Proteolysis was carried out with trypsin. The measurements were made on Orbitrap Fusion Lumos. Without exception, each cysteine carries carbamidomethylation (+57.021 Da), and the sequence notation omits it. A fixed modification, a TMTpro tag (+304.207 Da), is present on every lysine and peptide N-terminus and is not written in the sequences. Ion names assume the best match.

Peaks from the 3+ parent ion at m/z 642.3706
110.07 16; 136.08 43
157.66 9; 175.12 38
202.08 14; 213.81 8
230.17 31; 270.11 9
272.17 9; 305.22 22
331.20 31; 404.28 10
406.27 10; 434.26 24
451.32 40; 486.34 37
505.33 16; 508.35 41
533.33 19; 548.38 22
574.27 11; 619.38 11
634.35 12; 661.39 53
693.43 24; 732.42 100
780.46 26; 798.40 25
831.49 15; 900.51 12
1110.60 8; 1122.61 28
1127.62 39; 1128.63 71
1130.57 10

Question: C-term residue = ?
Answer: It is lysine (K).

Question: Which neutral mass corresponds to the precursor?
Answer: Multiplying (m/z − 1.00728) by 3 gives a neutral mass of 1924.090 Da.

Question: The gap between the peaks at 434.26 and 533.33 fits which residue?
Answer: Gap 99.07: valine (V), residue mass 99.07.

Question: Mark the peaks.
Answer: {"y1": 451.32, "y2": 508.35, "y4": 693.43, "y5": 780.46, "b1": 434.26, "b2": 533.33, "b3": 661.39, "b4": 732.42, "b5": 831.49, "y3-NH3": 619.38, "b6-H2O": 900.51, "b8-NH3": 1128.63, "a1": 406.27, "a2": 505.33, "internal SN": 202.08, "intact tag": 305.22}

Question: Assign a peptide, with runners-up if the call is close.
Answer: EVQAVSNLSGQGK
Probability: 99%

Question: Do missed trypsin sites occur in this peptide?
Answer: No missed cleavages.

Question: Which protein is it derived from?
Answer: Protein BANP (Banp, Q8VBU8), residues 271 to 283.